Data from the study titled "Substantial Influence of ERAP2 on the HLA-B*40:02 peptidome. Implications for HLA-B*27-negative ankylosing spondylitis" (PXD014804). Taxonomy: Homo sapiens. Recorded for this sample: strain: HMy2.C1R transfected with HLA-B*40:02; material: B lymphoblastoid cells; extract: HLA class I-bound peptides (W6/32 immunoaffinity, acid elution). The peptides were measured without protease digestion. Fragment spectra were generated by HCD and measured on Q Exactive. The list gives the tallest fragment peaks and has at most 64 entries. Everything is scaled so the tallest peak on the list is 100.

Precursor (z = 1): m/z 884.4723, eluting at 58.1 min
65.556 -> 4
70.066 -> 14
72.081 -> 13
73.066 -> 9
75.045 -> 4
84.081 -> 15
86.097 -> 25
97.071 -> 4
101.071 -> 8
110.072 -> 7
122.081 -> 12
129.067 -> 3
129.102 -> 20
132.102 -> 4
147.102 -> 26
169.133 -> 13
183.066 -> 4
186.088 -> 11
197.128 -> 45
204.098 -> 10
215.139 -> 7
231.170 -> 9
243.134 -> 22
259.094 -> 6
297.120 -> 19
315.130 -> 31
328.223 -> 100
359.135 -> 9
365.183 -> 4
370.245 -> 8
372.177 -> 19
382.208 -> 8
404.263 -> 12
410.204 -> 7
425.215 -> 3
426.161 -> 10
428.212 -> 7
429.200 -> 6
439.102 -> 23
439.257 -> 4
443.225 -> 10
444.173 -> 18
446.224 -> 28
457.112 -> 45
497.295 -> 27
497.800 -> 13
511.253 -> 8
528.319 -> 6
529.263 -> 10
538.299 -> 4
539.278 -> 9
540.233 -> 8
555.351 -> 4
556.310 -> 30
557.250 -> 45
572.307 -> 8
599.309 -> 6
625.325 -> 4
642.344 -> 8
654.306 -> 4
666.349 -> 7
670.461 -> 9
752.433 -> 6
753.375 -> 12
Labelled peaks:
m/z 132.102: y1 +L
m/z 231.170: y2 +V
m/z 328.223: y3 +P
m/z 642.344: y6 +EGQ
m/z 243.134: b2 +IE
m/z 372.177: b3 +E
m/z 429.200: b4 +G
m/z 557.250: b5 +Q
m/z 654.306: b6 +P
m/z 753.375: b7 +V
m/z 439.257: y4-NH3
m/z 625.325: y6-NH3
m/z 540.233: b5-NH3
m/z 215.139: a2
m/z 529.263: a5
m/z 297.120: int. EGQ-H2O
m/z 315.130: int. EGQ
m/z 382.208: int. GQPV
m/z 444.173: int. EEGQ
m/z 70.066: immonium P
m/z 72.081: immonium V
m/z 86.097: immonium L/I
m/z 101.071: immonium Q
Candidate peptides: {"IEEGQPVL": "likely, 70%", "LEQGEPVL": "long shot, 30%"}
Another sequence also explains some of the peaks.